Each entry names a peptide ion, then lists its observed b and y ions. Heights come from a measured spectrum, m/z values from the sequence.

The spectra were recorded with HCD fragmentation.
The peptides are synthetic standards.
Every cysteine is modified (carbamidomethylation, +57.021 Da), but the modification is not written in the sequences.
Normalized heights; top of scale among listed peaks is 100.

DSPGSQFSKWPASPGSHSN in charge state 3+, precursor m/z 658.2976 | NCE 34
133.061	44	y1
203.066	31	b2
220.093	17	y2
251.106	11	y5++
299.633	18	y6++
343.149	5	y7++
357.140	21	b4
357.152	21	y3
427.194	38	y9++
444.173	11	b5
444.184	11	y4
501.205	15	y5
520.233	7	y10++
584.281	4	y11++
598.258	100	y6
685.290	46	y7
756.327	20	y8
808.876	5	y15++
837.387	10	y16++
853.380	68	y9
885.913	5	y17++
1039.459	9	y10
1120.506	4	b10

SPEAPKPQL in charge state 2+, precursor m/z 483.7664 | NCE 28
132.102	6	y1
185.092	43	b2
260.160	2	y2
291.684	6	y5++
314.135	44	b3
327.203	1	y6++
354.190	1	b7++
357.213	55	y3
385.172	29	b4
418.219	3	b8++
440.250	100	y8++
482.225	1	b5
485.308	8	y4
582.361	89	y5
610.320	2	b6
653.398	50	y6
707.372	1	b7
782.441	47	y7
835.431	5	b8
879.493	3	y8

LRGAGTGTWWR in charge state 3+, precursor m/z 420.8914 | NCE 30
175.119	40	y1
270.192	6	b2
274.142	7	y3++
324.666	2	y4++
327.214	2	b3
361.198	100	y2
398.251	7	b4
455.272	38	b5
547.278	86	y3
556.320	14	b6
574.291	5	y10++
613.342	37	b7
648.325	16	y4
705.347	15	y5
714.389	10	b8

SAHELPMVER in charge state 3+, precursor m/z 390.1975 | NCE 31
159.076	5	b2
175.119	72	y1
202.119	2	y3++
296.135	28	b3
304.162	51	y2
316.165	9	y5++
318.161	9	b6++
403.230	100	y3
425.178	61	b4
534.270	62	y4
538.262	58	b5
631.323	18	y5
635.315	9	b6
766.355	2	b7

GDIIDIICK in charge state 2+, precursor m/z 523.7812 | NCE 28
147.113	5	y1
173.056	6	b2
286.140	45	b3
307.143	26	y2
381.215	4	y6++
399.224	6	b4
420.228	17	y3
437.757	8	y7++
514.251	5	b5
533.312	16	y4
627.335	4	b6
648.339	100	y5
740.419	1	b7
761.423	84	y6
874.507	9	y7
900.450	1	b8

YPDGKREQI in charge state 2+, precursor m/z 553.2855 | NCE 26
261.123	7	b2
365.714	7	y6++
376.150	12	b3
423.227	25	y7++
471.754	100	y8++
487.738	13	b8++
730.421	23	y6
845.448	28	y7
846.410	8	b7
942.500	8	y8

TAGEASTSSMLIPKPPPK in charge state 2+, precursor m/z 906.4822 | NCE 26
341.218	6	y3
359.156	5	b4
438.271	76	y4
618.273	6	b7
663.419	100	y6
727.408	11	y14++
776.503	32	y7
820.440	26	y16++
889.587	27	y8
1020.627	7	y9
1036.462	23	b11
1107.659	26	y10
1149.546	42	b12
1194.692	26	y11
1295.739	23	y12
1382.771	20	y13

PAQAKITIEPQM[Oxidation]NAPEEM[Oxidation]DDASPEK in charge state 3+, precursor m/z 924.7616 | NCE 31
147.113	14	y1
169.097	16	b2
297.156	43	b3
368.193	36	b4
373.208	73	y3
460.240	26	y4
476.777	5	b9++
496.288	31	b5
525.303	7	b10++
531.277	17	y5
589.332	10	b11++
609.372	30	b6
632.256	49	y11++
646.304	16	y6
662.850	9	b12++
667.774	8	y12++
710.420	24	b7
719.872	12	b13++
755.390	16	b14++
761.331	10	y7
823.504	26	b8
908.367	12	y8
910.869	15	y16++
952.546	87	b9
1037.409	9	y9
1049.599	6	b10
1166.452	7	y10
1177.658	12	b11
1263.505	100	y11
1334.542	15	y12
1448.585	10	y13

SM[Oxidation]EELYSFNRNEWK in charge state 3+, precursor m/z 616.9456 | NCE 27
147.113	8	y1
235.075	21	b2
333.192	13	y2
364.117	5	b3
493.160	4	b4
497.249	1	y7++
540.765	8	y8++
576.278	1	y4
606.244	1	b5
622.296	22	y9++
678.838	19	y10++
743.360	26	y11++
807.881	100	y12++
846.422	2	y6
881.399	3	y13++
993.490	2	y7
1080.522	4	y8
1243.585	2	y9

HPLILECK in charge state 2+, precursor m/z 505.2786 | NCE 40
147.113	38	y1
235.119	75	b2
307.143	100	y2
348.203	11	b3
436.186	23	y3
436.749	6	y7++
461.287	14	b4
549.270	42	y4
574.371	8	b5
662.354	31	y5
703.414	7	b6
775.438	17	y6
863.444	4	b7
872.491	24	y7

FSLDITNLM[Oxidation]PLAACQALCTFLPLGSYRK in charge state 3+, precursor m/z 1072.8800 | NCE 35
147.113	8	y1
235.108	21	b2
303.214	5	y2
348.192	6	b3
410.737	5	y7++
463.219	31	b4
576.303	6	b5
610.331	15	y5
677.350	5	b6
723.415	6	y6
820.468	100	y7
904.477	8	b8
933.552	16	y8
1051.513	6	b9
1080.620	17	y9
1083.564	34	y19++
1148.566	6	b10
1181.668	18	y10
1341.698	24	y11
1454.782	14	y12
1525.820	8	y13
1653.878	6	y14

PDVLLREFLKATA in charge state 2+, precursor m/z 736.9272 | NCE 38
191.103	31	y2
213.087	100	b2
262.140	3	y3
312.155	56	b3
347.716	3	b6++
390.235	16	y4
412.237	15	b7++
425.239	12	b4
485.771	11	b8++
503.319	2	y5
538.324	4	b5
606.361	5	b10++
630.887	2	y11++
641.880	46	b11++
692.403	7	b12++
694.425	11	b6
823.467	21	b7
935.531	5	y8
970.536	40	b8
1048.615	10	y9
1083.620	58	b9
1161.699	9	y10
1211.715	27	b10
1260.767	5	y11
1282.752	3	b11
1375.794	6	y12